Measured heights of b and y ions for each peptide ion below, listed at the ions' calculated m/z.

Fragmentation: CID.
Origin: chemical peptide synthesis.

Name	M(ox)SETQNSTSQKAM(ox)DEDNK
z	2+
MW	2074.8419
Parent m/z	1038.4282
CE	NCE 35
| mz | RelativeIntensity | assignment |
| --- | --- | --- |
| 376.183 | 274 | y3+ |
| 465.165 | 307 | b4+ |
| 505.225 | 5449 | y4+ |
| 593.224 | 2147 | b5+ |
| 620.252 | 1569 | y5+ |
| 641.783 | 887 | y11++ |
| 685.299 | 226 | y12++ |
| 707.266 | 1254 | b6+ |
| 767.288 | 1433 | y6+ |
| 786.319 | 274 | b14++ |
| 794.299 | 1997 | b7+ |
| 838.325 | 3098 | y7+ |
| 921.395 | 3179 | y16++ |
| 966.420 | 5923 | y8+ |
| 1094.478 | 823 | y9+ |
| 1110.437 | 1401 | b10+ |
| 1181.510 | 1360 | y10+ |
| 1238.532 | 1214 | b11+ |
| 1282.558 | 2000 | y11+ |
| 1309.569 | 3274 | b12+ |
| 1483.633 | 1993 | y13+ |
| 1571.631 | 3833 | b14+ |
| 1611.692 | 1288 | y14+ |
| 1700.674 | 1322 | b15+ |
| 1815.701 | 10000 | b16+ |

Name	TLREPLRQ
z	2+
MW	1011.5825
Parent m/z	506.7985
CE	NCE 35
| mz | RelativeIntensity | assignment |
| --- | --- | --- |
| 147.076 | 224 | y1+ |
| 215.139 | 571 | b2+ |
| 257.161 | 35 | y4++ |
| 299.171 | 167 | b5++ |
| 303.178 | 308 | y2+ |
| 355.713 | 209 | b6++ |
| 371.240 | 1698 | b3+ |
| 399.733 | 590 | y6++ |
| 416.262 | 408 | y3+ |
| 433.764 | 10000 | b7++ |
| 456.275 | 1141 | y7++ |
| 500.283 | 1948 | b4+ |
| 513.314 | 4465 | y4+ |
| 597.336 | 341 | b5+ |
| 642.357 | 2507 | y5+ |
| 710.420 | 2468 | b6+ |
| 798.458 | 18 | y6+ |
| 866.521 | 457 | b7+ |
| 911.542 | 2 | y7+ |

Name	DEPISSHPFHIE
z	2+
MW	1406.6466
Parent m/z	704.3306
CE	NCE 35
| mz | RelativeIntensity | assignment |
| --- | --- | --- |
| 245.077 | 211 | b2+ |
| 261.145 | 304 | y2+ |
| 342.130 | 257 | b3+ |
| 390.195 | 42 | y6++ |
| 398.203 | 398 | y3+ |
| 432.198 | 3 | b8++ |
| 433.711 | 16 | y7++ |
| 455.214 | 187 | b4+ |
| 477.227 | 323 | y8++ |
| 533.769 | 124 | y9++ |
| 542.246 | 134 | b5+ |
| 545.272 | 211 | y4+ |
| 574.262 | 1459 | b10++ |
| 582.296 | 10000 | y10++ |
| 629.278 | 133 | b6+ |
| 630.804 | 2001 | b11++ |
| 642.325 | 2455 | y5+ |
| 646.817 | 1285 | y11++ |
| 766.337 | 988 | b7+ |
| 779.383 | 471 | y6+ |
| 863.389 | 51 | b8+ |
| 866.416 | 807 | y7+ |
| 953.448 | 2174 | y8+ |
| 1010.458 | 230 | b9+ |
| 1066.532 | 274 | y9+ |
| 1147.517 | 701 | b10+ |
| 1163.584 | 659 | y10+ |
| 1260.601 | 26 | b11+ |

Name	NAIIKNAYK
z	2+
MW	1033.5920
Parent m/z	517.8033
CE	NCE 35
| mz | RelativeIntensity | assignment |
| --- | --- | --- |
| 147.113 | 64 | y1+ |
| 186.087 | 1278 | b2+ |
| 299.171 | 4561 | b3+ |
| 310.176 | 415 | y2+ |
| 312.179 | 6 | y5++ |
| 327.700 | 23 | b6++ |
| 363.219 | 37 | b7++ |
| 368.721 | 72 | y6++ |
| 381.213 | 283 | y3+ |
| 412.255 | 804 | b4+ |
| 425.263 | 5073 | y7++ |
| 444.751 | 126 | b8++ |
| 460.782 | 1936 | y8++ |
| 495.256 | 1932 | y4+ |
| 540.350 | 119 | b5+ |
| 623.351 | 3489 | y5+ |
| 654.393 | 135 | b6+ |
| 725.430 | 576 | b7+ |
| 736.435 | 10000 | y6+ |
| 849.519 | 3567 | y7+ |
| 888.494 | 1289 | b8+ |
| 920.556 | 65 | y8+ |

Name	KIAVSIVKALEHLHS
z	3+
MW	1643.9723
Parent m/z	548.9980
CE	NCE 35
| mz | RelativeIntensity | assignment |
| --- | --- | --- |
| 157.115 | 25 | b3++ |
| 242.186 | 244 | b2+ |
| 243.109 | 737 | y2+ |
| 247.130 | 45 | y4++ |
| 250.166 | 5 | b5++ |
| 313.223 | 113 | b3+ |
| 356.193 | 348 | y3+ |
| 356.242 | 348 | b7++ |
| 368.193 | 58 | y6++ |
| 403.711 | 718 | y7++ |
| 412.292 | 323 | b4+ |
| 455.808 | 462 | b9++ |
| 467.759 | 756 | y8++ |
| 493.252 | 841 | y4+ |
| 499.324 | 1138 | b5+ |
| 512.350 | 438 | b10++ |
| 517.293 | 253 | y9++ |
| 573.835 | 97 | y10++ |
| 576.871 | 180 | b11++ |
| 612.408 | 457 | b6+ |
| 617.351 | 1110 | y11++ |
| 622.294 | 685 | y5+ |
| 645.401 | 516 | b12++ |
| 666.885 | 1016 | y12++ |
| 702.404 | 7129 | y13++ |
| 711.476 | 977 | b7+ |
| 735.378 | 708 | y6+ |
| 758.946 | 10000 | y14++ |
| 770.472 | 1677 | b14++ |
| 806.416 | 1219 | y7+ |
| 839.571 | 222 | b8+ |
| 910.608 | 20 | b9+ |
| 934.510 | 381 | y8+ |
| 1023.693 | 4 | b10+ |
| 1033.579 | 133 | y9+ |
| 1146.663 | 11 | y10+ |
| 1152.735 | 8 | b11+ |
| 1233.695 | 18 | y11+ |
| 1332.763 | 7 | y12+ |

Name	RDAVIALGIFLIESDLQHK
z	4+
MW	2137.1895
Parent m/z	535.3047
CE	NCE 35
| mz | RelativeIntensity | assignment |
| --- | --- | --- |
| 172.090 | 11 | b3++ |
| 214.119 | 7 | y5+++ |
| 221.624 | 42 | b4++ |
| 243.129 | 72 | y6+++ |
| 263.161 | 16 | y4++ |
| 272.135 | 30 | b2+ |
| 278.166 | 206 | b5++ |
| 284.172 | 35 | y2+ |
| 286.143 | 31 | y7+++ |
| 313.685 | 1290 | b6++ |
| 320.674 | 50 | y5++ |
| 343.172 | 140 | b3+ |
| 361.533 | 52 | y9+++ |
| 364.190 | 52 | y6++ |
| 370.227 | 2257 | b7++ |
| 398.737 | 646 | b8++ |
| 410.556 | 75 | y10+++ |
| 412.230 | 72 | y3+ |
| 428.712 | 45 | y7++ |
| 442.241 | 1257 | b4+ |
| 448.250 | 131 | y11+++ |
| 455.279 | 413 | b9++ |
| 467.258 | 156 | y12+++ |
| 485.254 | 377 | y8++ |
| 504.952 | 1400 | y13+++ |
| 525.314 | 120 | y4+ |
| 528.814 | 173 | b10++ |
| 541.796 | 69 | y9++ |
| 555.325 | 1360 | b5+ |
| 566.326 | 770 | y15+++ |
| 585.356 | 101 | b11++ |
| 599.349 | 85 | y16+++ |
| 615.330 | 752 | y10++ |
| 623.028 | 88 | y17+++ |
| 626.362 | 2423 | b6+ |
| 640.341 | 67 | y5+ |
| 661.370 | 103 | y18+++ |
| 671.872 | 581 | y11++ |
| 700.383 | 10000 | y12++ |
| 706.419 | 32 | b13++ |
| 727.373 | 80 | y6+ |
| 739.446 | 154 | b7+ |
| 749.935 | 39 | b14++ |
| 756.925 | 2257 | y13++ |
| 792.443 | 2117 | y14++ |
| 796.468 | 215 | b8+ |
| 807.448 | 33 | b15++ |
| 848.985 | 264 | y15++ |
| 856.416 | 48 | y7+ |
| 898.519 | 3 | y16++ |
| 909.552 | 26 | b9+ |
| 928.020 | 4 | b17++ |
| 969.500 | 9 | y8+ |
| 1056.620 | 6 | b10+ |

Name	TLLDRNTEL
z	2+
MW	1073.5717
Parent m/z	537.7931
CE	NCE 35
| mz | RelativeIntensity | assignment |
| --- | --- | --- |
| 215.139 | 2561 | b2+ |
| 261.145 | 685 | y2+ |
| 300.179 | 83 | b5++ |
| 328.223 | 560 | b3+ |
| 357.201 | 106 | b6++ |
| 362.192 | 216 | y3+ |
| 374.185 | 62 | y6++ |
| 407.725 | 515 | b7++ |
| 430.727 | 1350 | y7++ |
| 443.250 | 304 | b4+ |
| 472.246 | 10000 | b8++ |
| 476.235 | 326 | y4+ |
| 487.269 | 409 | y8++ |
| 599.351 | 598 | b5+ |
| 632.336 | 406 | y5+ |
| 713.394 | 525 | b6+ |
| 747.363 | 2128 | y6+ |
| 814.442 | 1998 | b7+ |
| 860.447 | 6562 | y7+ |
| 943.484 | 2057 | b8+ |
| 973.531 | 20 | y8+ |

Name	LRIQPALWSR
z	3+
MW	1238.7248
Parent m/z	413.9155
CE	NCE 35
| mz | RelativeIntensity | assignment |
| --- | --- | --- |
| 175.119 | 165 | y1+ |
| 192.142 | 3 | b3++ |
| 224.619 | 460 | y3++ |
| 256.171 | 419 | b4++ |
| 262.151 | 584 | y2+ |
| 270.192 | 96 | b2+ |
| 281.161 | 970 | y4++ |
| 304.698 | 1102 | b5++ |
| 340.216 | 10000 | b6++ |
| 365.206 | 1504 | y6++ |
| 383.277 | 311 | b3+ |
| 396.758 | 8892 | b7++ |
| 429.235 | 3 | y7++ |
| 448.230 | 5176 | y3+ |
| 485.777 | 103 | y8++ |
| 489.798 | 684 | b8++ |
| 511.335 | 1060 | b4+ |
| 533.314 | 167 | b9++ |
| 561.314 | 6191 | y4+ |
| 608.388 | 13 | b5+ |
| 632.352 | 134 | y5+ |
| 679.425 | 763 | b6+ |
| 729.404 | 291 | y6+ |
| 792.509 | 304 | b7+ |

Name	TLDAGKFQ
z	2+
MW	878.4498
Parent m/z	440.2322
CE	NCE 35
| mz | RelativeIntensity | assignment |
| --- | --- | --- |
| 147.076 | 361 | y1+ |
| 215.139 | 3333 | b2+ |
| 240.134 | 26 | y4++ |
| 293.663 | 42 | b6++ |
| 294.145 | 253 | y2+ |
| 330.166 | 1168 | b3+ |
| 333.166 | 153 | y6++ |
| 367.198 | 152 | b7++ |
| 389.708 | 300 | y7++ |
| 401.203 | 792 | b4+ |
| 422.240 | 767 | y3+ |
| 458.225 | 76 | b5+ |
| 479.261 | 1442 | y4+ |
| 550.298 | 1265 | y5+ |
| 586.320 | 344 | b6+ |
| 665.325 | 10000 | y6+ |
| 733.388 | 331 | b7+ |
| 778.409 | 40 | y7+ |

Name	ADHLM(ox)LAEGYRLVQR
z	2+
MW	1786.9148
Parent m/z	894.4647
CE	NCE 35
| mz | RelativeIntensity | assignment |
| --- | --- | --- |
| 303.178 | 1198 | y2+ |
| 324.130 | 2815 | b3+ |
| 402.246 | 1184 | y3+ |
| 437.214 | 3682 | b4+ |
| 446.262 | 723 | y7++ |
| 477.721 | 445 | b9++ |
| 515.330 | 4548 | y4+ |
| 546.301 | 816 | y9++ |
| 559.253 | 182 | b10++ |
| 584.250 | 3079 | b5+ |
| 602.844 | 1255 | y10++ |
| 637.303 | 1482 | b11++ |
| 671.431 | 1456 | y5+ |
| 676.361 | 1616 | y11++ |
| 693.845 | 877 | b12++ |
| 697.334 | 4131 | b6+ |
| 732.903 | 2642 | y12++ |
| 743.380 | 1693 | b13++ |
| 768.371 | 5288 | b7+ |
| 807.409 | 1516 | b14++ |
| 834.494 | 10000 | y6+ |
| 858.946 | 3250 | y14++ |
| 891.516 | 41 | y7+ |
| 897.413 | 273 | b8+ |
| 954.435 | 1321 | b9+ |
| 1020.559 | 1625 | y8+ |
| 1091.596 | 2046 | y9+ |
| 1117.498 | 1530 | b10+ |
| 1204.680 | 2369 | y10+ |
| 1273.599 | 2195 | b11+ |
| 1351.715 | 155 | y11+ |
| 1386.683 | 1003 | b12+ |
| 1464.799 | 23 | y12+ |
| 1485.752 | 1888 | b13+ |
| 1601.858 | 45 | y13+ |
| 1613.810 | 4297 | b14+ |

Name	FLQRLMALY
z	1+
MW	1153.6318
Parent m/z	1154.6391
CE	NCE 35
| mz | RelativeIntensity | assignment |
| --- | --- | --- |
| 366.202 | 77 | y3+ |
| 389.218 | 364 | b3+ |
| 497.243 | 67 | y4+ |
| 545.319 | 2803 | b4+ |
| 610.327 | 56 | y5+ |
| 658.404 | 897 | b5+ |
| 766.428 | 988 | y6+ |
| 789.444 | 1052 | b6+ |
| 860.481 | 4258 | b7+ |
| 894.487 | 667 | y7+ |
| 973.565 | 10000 | b8+ |
| 1007.571 | 500 | y8+ |

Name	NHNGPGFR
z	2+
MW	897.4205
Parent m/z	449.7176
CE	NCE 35
| mz | RelativeIntensity | assignment |
| --- | --- | --- |
| 175.119 | 630 | y1+ |
| 212.090 | 106 | b4++ |
| 252.109 | 6426 | b2+ |
| 267.145 | 116 | y5++ |
| 322.187 | 581 | y2+ |
| 324.167 | 129 | y6++ |
| 362.662 | 259 | b7++ |
| 366.152 | 993 | b3+ |
| 379.209 | 390 | y3+ |
| 392.696 | 5186 | y7++ |
| 476.262 | 908 | y4+ |
| 520.226 | 173 | b5+ |
| 533.283 | 4495 | y5+ |
| 577.248 | 217 | b6+ |
| 647.326 | 10000 | y6+ |
| 724.316 | 449 | b7+ |
| 784.385 | 679 | y7+ |

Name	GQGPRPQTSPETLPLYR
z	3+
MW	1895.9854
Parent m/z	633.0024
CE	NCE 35
| mz | RelativeIntensity | assignment |
| --- | --- | --- |
| 186.087 | 159 | b2+ |
| 226.137 | 131 | y3++ |
| 243.109 | 104 | b3+ |
| 248.635 | 4 | b5++ |
| 274.663 | 503 | y4++ |
| 331.205 | 129 | y5++ |
| 338.182 | 170 | y2+ |
| 361.191 | 135 | b7++ |
| 381.729 | 108 | y6++ |
| 411.714 | 295 | b8++ |
| 446.250 | 4080 | y7++ |
| 451.266 | 175 | y3+ |
| 455.230 | 4441 | b9++ |
| 494.777 | 10000 | y8++ |
| 503.757 | 485 | b10++ |
| 538.293 | 1525 | y9++ |
| 548.319 | 8862 | y4+ |
| 568.278 | 2015 | b11++ |
| 588.817 | 166 | y10++ |
| 593.315 | 77 | b6+ |
| 618.802 | 1981 | b12++ |
| 652.846 | 230 | y11++ |
| 661.403 | 1685 | y5+ |
| 675.344 | 7158 | b13++ |
| 701.372 | 381 | y12++ |
| 721.374 | 416 | b7+ |
| 723.870 | 169 | b14++ |
| 762.451 | 1969 | y6+ |
| 780.412 | 93 | b15++ |
| 822.422 | 709 | b8+ |
| 827.949 | 977 | y14++ |
| 856.460 | 5093 | y15++ |
| 861.944 | 184 | b16++ |
| 891.493 | 1163 | y7+ |
| 909.454 | 6450 | b9+ |
| 920.489 | 5 | y16++ |
| 988.546 | 5068 | y8+ |
| 1006.506 | 8 | b10+ |
| 1075.578 | 171 | y9+ |
| 1135.549 | 131 | b11+ |
| 1176.626 | 52 | y10+ |
| 1236.597 | 67 | b12+ |
| 1349.681 | 94 | b13+ |

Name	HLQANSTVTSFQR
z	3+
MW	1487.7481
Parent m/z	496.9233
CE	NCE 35
| mz | RelativeIntensity | assignment |
| --- | --- | --- |
| 152.092 | 33 | y2++ |
| 175.119 | 358 | y1+ |
| 225.627 | 119 | y3++ |
| 251.150 | 72 | b2+ |
| 269.143 | 181 | y4++ |
| 282.648 | 85 | b5++ |
| 303.178 | 732 | y2+ |
| 319.666 | 2366 | y5++ |
| 326.164 | 456 | b6++ |
| 369.201 | 1304 | y6++ |
| 376.688 | 1324 | b7++ |
| 379.209 | 88 | b3+ |
| 419.725 | 254 | y7++ |
| 426.222 | 4124 | b8++ |
| 450.246 | 2595 | y3+ |
| 463.241 | 323 | y8++ |
| 476.746 | 3745 | b9++ |
| 520.262 | 554 | y9++ |
| 537.278 | 3047 | y4+ |
| 555.781 | 63 | y10++ |
| 564.289 | 364 | b5+ |
| 593.796 | 456 | b11++ |
| 638.326 | 10000 | y5+ |
| 651.321 | 635 | b6+ |
| 657.826 | 1130 | b12++ |
| 737.394 | 1932 | y6+ |
| 752.369 | 1294 | b7+ |
| 838.442 | 127 | y7+ |
| 851.437 | 1472 | b8+ |
| 925.474 | 56 | y8+ |
| 952.485 | 88 | b9+ |
| 1039.517 | 12 | y9+ |